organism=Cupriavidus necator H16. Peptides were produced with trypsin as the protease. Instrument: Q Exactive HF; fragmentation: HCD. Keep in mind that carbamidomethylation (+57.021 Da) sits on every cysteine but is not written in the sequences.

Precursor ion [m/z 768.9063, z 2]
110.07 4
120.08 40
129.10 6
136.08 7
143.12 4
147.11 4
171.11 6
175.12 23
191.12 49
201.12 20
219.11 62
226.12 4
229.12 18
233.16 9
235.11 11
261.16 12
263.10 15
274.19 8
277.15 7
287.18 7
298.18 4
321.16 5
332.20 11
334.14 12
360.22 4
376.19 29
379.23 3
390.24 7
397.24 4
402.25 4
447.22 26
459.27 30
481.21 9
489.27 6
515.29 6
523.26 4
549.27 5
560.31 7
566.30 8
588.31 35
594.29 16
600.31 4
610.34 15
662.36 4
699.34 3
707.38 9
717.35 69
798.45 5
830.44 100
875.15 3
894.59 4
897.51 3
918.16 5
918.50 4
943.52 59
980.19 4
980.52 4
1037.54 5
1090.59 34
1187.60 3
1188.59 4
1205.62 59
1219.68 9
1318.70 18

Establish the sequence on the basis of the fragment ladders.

The precursor appears at m/z 768.9063 with charge 2+; its neutral mass is 1535.798 Da.

y series, C-terminal end first, starting from the mass of water plus a proton (19.018):
y1 175.12: +156.10 = R
y2 274.19: +99.07 = V
y3 402.25: +128.06 = Q
y4 459.27: +57.02 = G
y5 588.31: +129.04 = E
y6 717.35: +129.04 = E
y7 830.44: +113.09 = L/I
y8 943.52: +113.08 = L/I
y9 1090.59: +147.07 = F
y10 1205.62: +115.03 = D
y11 1318.70: +113.08 = L/I
Taking the last y ion from MH+ leaves 218.11 = perhaps A + F (order unknown)

Here is the b series, read from the N-terminus and starting from a proton (1.007):
b2 219.11: +218.10 = perhaps A + F (order unknown)
b3 332.20: +113.09 = L/I
b4 447.22: +115.02 = D
b5 594.29: +147.07 = F
b6 707.38: +113.09 = L/I

Putting the steps together: {218.10}LDFLLEEGQVR. This is not a full sequence. Each L may be isoleucine.

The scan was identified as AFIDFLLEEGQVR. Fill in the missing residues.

The gap of 218.10 is AF, calculated 218.106.
Calculated mass 1535.798 Da; observed 1535.798 Da.

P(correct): 0.99
Interpreted peaks: {"imm. F": 120.08, "y1": 175.12, "a2": 191.12, "internal ID-28": 201.12, "b2": 219.11, "internal ID": 229.12, "internal FI-28": 233.16, "internal DF-28": 235.11, "internal FI": 261.16, "internal DF": 263.10, "y2": 274.19, "b3": 332.20, "internal FID": 376.19, "y3": 402.25, "b4": 447.22, "y4": 459.27, "internal IDFL": 489.27, "internal FIDF": 523.26, "a5": 566.30, "y5": 588.31, "b5": 594.29, "y6-18": 699.34, "b6": 707.38, "y6": 717.35, "y7": 830.44, "y8": 943.52, "y9": 1090.59, "y10-18": 1187.60, "y10-17": 1188.59, "y10": 1205.62, "y11": 1318.70}